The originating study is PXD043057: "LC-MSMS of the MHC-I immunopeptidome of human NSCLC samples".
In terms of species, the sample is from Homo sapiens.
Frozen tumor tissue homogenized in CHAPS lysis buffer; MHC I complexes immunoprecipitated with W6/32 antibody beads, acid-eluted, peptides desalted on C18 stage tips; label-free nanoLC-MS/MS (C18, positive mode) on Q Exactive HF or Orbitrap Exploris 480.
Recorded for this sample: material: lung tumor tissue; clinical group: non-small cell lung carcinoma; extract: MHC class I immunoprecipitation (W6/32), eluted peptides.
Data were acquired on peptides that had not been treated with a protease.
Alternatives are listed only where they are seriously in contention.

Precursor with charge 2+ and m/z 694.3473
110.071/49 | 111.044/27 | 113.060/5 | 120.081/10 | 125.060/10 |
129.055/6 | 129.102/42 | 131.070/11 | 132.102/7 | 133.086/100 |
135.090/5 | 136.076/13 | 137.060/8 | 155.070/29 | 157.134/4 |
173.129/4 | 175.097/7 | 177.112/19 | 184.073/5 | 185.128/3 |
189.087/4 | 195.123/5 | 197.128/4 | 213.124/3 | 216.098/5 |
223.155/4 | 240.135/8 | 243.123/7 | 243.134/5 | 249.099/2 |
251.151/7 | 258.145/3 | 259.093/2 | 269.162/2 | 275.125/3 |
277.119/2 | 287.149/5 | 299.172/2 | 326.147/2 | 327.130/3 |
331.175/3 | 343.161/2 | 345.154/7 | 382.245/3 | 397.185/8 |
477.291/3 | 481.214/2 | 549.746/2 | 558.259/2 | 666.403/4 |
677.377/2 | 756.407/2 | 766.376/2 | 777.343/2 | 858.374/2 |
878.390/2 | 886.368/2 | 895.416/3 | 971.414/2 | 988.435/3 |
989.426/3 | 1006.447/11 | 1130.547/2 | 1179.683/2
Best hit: KEFEENTQHLL
Assignment confidence: high
Modifications: none
Intensity explained: 20%
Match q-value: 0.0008
Source protein: Transmembrane protein 131-like (TMEM131L, A2VDJ0)
Position in protein: 271-281
Taxon: Homo sapiens
Neutral mass: 1386.680 Da
Residues the ladder does not order: K1-E2, F3-N6, H9-L10
Fragment assignments:
Imm-H: 110.071
Imm-F: 120.081
y1: 132.102
b2-H2O: 240.135
b2: 258.145
y3: 382.245
b6: 777.343
b7: 878.390
b8-H2O: 988.435
b8-NH3: 989.426
b8: 1006.447
y9: 1130.547